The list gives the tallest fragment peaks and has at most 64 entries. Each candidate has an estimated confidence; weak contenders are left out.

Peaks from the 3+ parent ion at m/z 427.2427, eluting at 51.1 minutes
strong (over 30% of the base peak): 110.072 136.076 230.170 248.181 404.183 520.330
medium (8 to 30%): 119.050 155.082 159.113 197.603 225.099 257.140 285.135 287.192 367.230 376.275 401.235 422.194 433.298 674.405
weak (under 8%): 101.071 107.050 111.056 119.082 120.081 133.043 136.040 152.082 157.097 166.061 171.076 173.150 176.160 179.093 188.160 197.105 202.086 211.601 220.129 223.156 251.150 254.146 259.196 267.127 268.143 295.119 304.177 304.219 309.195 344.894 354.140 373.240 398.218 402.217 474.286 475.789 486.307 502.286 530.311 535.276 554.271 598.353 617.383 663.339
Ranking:
* HFHLAGPSGK(tmt) (confident, 99%)
Molecular formula: C56[13C]4H91N16[15N]O14
Calculated monoisotopic mass: 1278.7036 Da
Share of listed intensity explained: 58%
Cleavages seen: 8 of 9
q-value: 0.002
Species: Felis catus
Measured neutral mass: 1278.706 Da
Order taken from the database: H1-F2
Annotation:
immonium H	110.072
immonium F	120.081
internal GP	155.082
b3++	211.601
internal HL-CO	223.156
intact tag	230.170
internal HL	251.150
a2+	257.140
b2-H2O+	267.127
b4++	268.143
b2+	285.135
y4++	309.195
y1+	376.275
internal FHL	398.218
b3-H2O+	404.183
b3+	422.194
y2+	433.298
y3+	520.330
b4+	535.276
y4+	617.383
b6+	663.339
y5+	674.405

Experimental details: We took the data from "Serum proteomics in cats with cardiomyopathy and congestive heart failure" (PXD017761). The sample was prepared from Felis catus. Conditions of this sample: material: serum. Cleaved with trypsin. Instrument used: Q Exactive.